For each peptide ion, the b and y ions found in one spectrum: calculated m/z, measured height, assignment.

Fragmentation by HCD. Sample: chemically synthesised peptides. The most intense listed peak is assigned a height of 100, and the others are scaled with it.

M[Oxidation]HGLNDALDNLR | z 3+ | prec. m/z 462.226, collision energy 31
• [175.1190,17] [y1]
• [285.1016,13] [b2]
• [285.1287,3] [b5²⁺]
• [288.2030,5] [y2]
• [315.6821,4] [y5²⁺]
• [342.1230,5] [b3]
• [342.6421,19] [b6²⁺]
• [351.2007,3] [y6²⁺]
• [378.1607,3] [b7²⁺]
• [402.2459,37] [y3]
• [455.2071,10] [b4]
• [517.2729,100] [y4]
• [569.2501,10] [b5]
• [630.3569,81] [y5]
• [684.2770,48] [b6]
• [701.3940,8] [y6]
• [755.3141,26] [b7]
• [816.4210,3] [y7]

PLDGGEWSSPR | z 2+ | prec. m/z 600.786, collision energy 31
• [175.1190,2] [y1]
• [211.1441,19] [b2]
• [272.1717,5] [y2]
• [326.1711,16] [b3]
• [359.2037,4] [y3]
• [383.1925,2] [b4]
• [446.2358,9] [y4]
• [552.2595,2] [y10²⁺]
• [569.2566,3] [b6]
• [632.3151,17] [y5]
• [755.3359,1] [b7]
• [761.3577,5] [y6]
• [818.3792,8] [y7]
• [875.4006,35] [y8]
• [990.4276,100] [y9]
• [1103.5116,34] [y10]

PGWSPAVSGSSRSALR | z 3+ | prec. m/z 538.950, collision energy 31
• [155.0815,12] [b2]
• [175.1190,7] [y1]
• [341.1608,10] [b3]
• [428.1928,11] [b4]
• [460.7491,3] [y9²⁺]
• [510.2833,4] [y10²⁺]
• [545.8018,6] [y11²⁺]
• [594.3282,100] [y12²⁺]
• [637.8442,68] [y13²⁺]
• [730.8839,41] [y14²⁺]
• [759.3946,81] [y15²⁺]

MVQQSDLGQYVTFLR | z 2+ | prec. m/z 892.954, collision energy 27
• [175.1190,19] [y1]
• [231.1162,31] [b2]
• [288.2030,15] [y2]
• [359.1747,36] [b3]
• [435.2714,24] [y3]
• [487.2333,18] [b4]
• [536.3191,47] [y4]
• [574.2654,10] [b5]
• [635.3875,20] [y5]
• [777.8992,22] [y13²⁺]
• [798.4509,39] [y6]
• [926.5094,18] [y7]
• [983.5309,100] [y8]
• [1096.6150,50] [y9]
• [1211.6418,30] [y10]
• [1298.6740,69] [y11]
• [1426.7325,51] [y12]